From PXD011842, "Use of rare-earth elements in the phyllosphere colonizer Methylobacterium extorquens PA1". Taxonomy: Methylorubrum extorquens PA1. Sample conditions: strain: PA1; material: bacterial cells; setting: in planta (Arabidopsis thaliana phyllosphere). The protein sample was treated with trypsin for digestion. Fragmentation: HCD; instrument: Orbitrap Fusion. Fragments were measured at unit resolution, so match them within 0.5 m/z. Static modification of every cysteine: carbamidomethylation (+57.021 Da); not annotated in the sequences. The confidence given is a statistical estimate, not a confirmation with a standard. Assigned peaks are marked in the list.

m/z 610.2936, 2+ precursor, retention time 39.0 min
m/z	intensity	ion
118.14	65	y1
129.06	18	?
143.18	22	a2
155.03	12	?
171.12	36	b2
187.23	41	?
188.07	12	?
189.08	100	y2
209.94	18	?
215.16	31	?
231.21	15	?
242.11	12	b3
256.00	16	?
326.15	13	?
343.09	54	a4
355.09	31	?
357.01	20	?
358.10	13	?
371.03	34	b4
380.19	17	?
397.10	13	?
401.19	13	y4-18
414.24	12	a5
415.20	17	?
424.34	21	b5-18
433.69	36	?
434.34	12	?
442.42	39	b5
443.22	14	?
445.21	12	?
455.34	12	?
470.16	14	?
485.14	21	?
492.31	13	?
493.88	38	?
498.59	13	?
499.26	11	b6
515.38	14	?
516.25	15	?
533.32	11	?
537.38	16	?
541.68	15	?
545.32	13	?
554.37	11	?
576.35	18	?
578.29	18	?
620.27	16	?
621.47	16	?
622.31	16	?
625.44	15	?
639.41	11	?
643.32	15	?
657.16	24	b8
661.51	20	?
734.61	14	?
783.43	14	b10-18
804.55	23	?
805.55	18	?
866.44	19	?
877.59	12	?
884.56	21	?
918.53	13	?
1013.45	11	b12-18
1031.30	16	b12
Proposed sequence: LGAEAGSAGSTEAV
Confidence in the match: high
Elemental formula: C49H82N14O22
Monoisotopic mass: 1218.5728 Da
Explained intensity: 37%
Bonds covered: 8 of 13
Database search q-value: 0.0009
Protein: Accessory factor UbiK family protein (BK022_25400, A0A1S1P0E7)
Position in protein: 80-93
Protein's organism: Methylorubrum extorquens